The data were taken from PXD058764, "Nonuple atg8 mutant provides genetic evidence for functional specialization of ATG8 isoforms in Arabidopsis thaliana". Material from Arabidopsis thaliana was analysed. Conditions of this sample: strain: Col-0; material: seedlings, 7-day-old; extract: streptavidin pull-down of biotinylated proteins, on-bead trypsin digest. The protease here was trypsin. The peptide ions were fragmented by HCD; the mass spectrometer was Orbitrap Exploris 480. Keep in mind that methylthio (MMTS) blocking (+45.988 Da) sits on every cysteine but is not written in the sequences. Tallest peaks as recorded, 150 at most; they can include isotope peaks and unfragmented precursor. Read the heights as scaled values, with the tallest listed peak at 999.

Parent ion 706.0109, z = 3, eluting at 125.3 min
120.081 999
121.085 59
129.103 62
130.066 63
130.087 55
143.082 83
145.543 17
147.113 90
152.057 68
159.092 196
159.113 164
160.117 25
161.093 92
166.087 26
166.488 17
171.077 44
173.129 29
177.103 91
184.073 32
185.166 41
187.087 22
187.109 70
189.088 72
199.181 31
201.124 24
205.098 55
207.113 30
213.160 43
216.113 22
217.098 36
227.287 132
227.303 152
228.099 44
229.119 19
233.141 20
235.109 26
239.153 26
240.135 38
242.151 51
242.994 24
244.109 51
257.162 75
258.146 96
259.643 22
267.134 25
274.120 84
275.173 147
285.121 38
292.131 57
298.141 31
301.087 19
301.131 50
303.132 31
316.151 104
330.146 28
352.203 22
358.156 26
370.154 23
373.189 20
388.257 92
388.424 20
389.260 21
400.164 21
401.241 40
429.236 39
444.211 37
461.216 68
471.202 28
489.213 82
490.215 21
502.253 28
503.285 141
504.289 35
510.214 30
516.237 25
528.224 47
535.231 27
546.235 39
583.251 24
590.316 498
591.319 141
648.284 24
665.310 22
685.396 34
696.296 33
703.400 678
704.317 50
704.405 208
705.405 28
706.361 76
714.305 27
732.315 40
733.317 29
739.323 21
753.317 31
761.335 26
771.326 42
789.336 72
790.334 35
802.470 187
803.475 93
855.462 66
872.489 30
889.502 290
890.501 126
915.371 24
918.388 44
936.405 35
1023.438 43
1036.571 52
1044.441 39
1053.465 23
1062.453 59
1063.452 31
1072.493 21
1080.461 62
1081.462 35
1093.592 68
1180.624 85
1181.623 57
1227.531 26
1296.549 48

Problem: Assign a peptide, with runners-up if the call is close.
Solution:
1. STGGWGWGFSGFSVLSDLQK	firm

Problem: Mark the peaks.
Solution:
120.081	immonium F
121.085	immonium F M+1
129.103	y1-H2O
130.087	y1-NH3
147.113	y1
159.092	immonium W
159.113	SV-CO internal
160.117	SV-CO internal M+1
161.093	a2
171.077	b2-H2O
173.129	LS-CO internal
177.103	GF-CO internal
185.166	VL-CO internal
187.109	SV internal
189.088	b2
201.124	LS internal
205.098	GF internal
207.113	FS-CO internal
213.160	VL internal
216.113	GW-CO internal
217.098	FS-H2O internal
228.099	b3-H2O
229.119	DL internal
235.109	FS internal
242.151	LQ internal
244.109	GW internal
257.162	y2-H2O
258.146	y2-NH3
274.120	GFS-H2O internal
275.173	y2
285.121	b4-H2O
292.131	GFS internal
298.141	LSD-H2O internal
301.131	GGW internal
303.132	b4
316.151	LSD internal
352.203	y6(2+)
358.156	GGWG internal
388.257	y3
389.260	y3 M+1
429.236	LSDL internal
444.211	SDLQ internal
461.216	a5
471.202	b5-H2O
489.213	b5
490.215	b5 M+1
503.285	y4
504.289	y4 M+1
528.224	b6-H2O
546.235	b6
590.316	y5
591.319	y5 M+1
685.396	y6-H2O
703.400	y6
704.317	a7
704.405	y6 M+1
705.405	y6 M+2
714.305	b7-H2O
732.315	b7
733.317	b7 M+1
761.335	a8
771.326	b8-H2O
789.336	b8
790.334	b8 M+1
802.470	y7
803.475	y7 M+1
889.502	y8
890.501	y8 M+1
918.388	b9-H2O
936.405	b9
1023.438	b10
1036.571	y9
1062.453	b11-H2O
1063.452	b11-H2O M+1
1080.461	b11
1081.462	b11 M+1
1093.592	y10
1180.624	y11
1181.623	y11 M+1
1227.531	b12
1296.549	b13-H2O

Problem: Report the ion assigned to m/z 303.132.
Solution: m/z 303.132 represents b4, namely the first 4 residues (STGG), charge 1+.